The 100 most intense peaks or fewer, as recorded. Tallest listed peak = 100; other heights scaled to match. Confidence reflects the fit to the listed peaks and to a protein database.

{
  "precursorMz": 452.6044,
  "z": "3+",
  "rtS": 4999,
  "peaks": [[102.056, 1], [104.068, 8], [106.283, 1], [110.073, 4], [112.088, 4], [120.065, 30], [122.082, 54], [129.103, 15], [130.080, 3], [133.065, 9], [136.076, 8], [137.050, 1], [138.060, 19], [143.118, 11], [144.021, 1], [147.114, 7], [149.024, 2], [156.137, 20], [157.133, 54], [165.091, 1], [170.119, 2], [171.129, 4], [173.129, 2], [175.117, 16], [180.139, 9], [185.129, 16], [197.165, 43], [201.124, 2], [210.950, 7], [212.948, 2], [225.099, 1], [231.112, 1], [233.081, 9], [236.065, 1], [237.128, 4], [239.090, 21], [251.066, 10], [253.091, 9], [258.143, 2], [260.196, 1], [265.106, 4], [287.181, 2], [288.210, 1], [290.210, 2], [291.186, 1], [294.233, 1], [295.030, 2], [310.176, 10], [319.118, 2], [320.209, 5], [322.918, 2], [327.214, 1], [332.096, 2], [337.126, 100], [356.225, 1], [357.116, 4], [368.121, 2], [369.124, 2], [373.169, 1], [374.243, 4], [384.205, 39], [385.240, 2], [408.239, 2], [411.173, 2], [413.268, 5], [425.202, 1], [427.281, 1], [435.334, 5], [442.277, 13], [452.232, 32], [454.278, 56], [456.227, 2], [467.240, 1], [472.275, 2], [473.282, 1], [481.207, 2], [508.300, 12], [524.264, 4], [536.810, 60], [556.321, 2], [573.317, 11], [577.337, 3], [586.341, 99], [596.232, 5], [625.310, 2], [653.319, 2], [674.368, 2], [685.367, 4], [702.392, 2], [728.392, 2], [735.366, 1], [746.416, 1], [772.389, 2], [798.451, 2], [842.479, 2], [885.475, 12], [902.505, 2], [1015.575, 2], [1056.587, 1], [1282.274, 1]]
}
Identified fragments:
  175.117 y1 +R
  287.181 y4++ +EIR
  702.392 y5 +E
  408.239 y6++ +L
  902.505 y7 +S
  1015.575 y8 +I
  508.300 y8++
  536.810 y9++ +G
  586.341 y10++ +V
  185.129 b2 +AI
  427.281 y3-NH3
  556.321 y4-NH3
  685.367 y5-NH3
  798.451 y6-NH3
  885.475 y7-NH3
  577.337 y10-H2O++
  157.133 a2
  258.143 int. GIS
  102.056 imm E
  112.088 imm R-NH3
Candidate: AIVGISLEEIRR
Assignment confidence: almost certain, 99%
Modifications: none
Calculated monoisotopic mass: 1354.7932 Da
Precursor mass error: -1.4 ppm
Explained intensity: 31%
Cleavages seen: 8 of 11
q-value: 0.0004
Order taken from the database: A1-I2, E9-R11

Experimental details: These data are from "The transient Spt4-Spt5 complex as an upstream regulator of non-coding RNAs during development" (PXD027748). The material is from Paramecium tetraurelia. The study examines the role of the Spt4-Spt5 elongation complex in germline non-coding transcription during meiosis in Paramecium tetraurelia. Cells expressing 3xFLAG-tagged Spt4mB or Spt5m, and control cells, were harvested at the start of the sexual cycle, and anti-FLAG pull-downs were analysed by mass spectrometry to identify interacting proteins. Conditions of this sample: material: whole-cell extract; time: beginning of sexual cycle (meiosis); medium: WGP medium, then starved; extract: anti-FLAG immunoprecipitate. The digestion used trypsin. Tandem mass spectra were obtained on Q Exactive.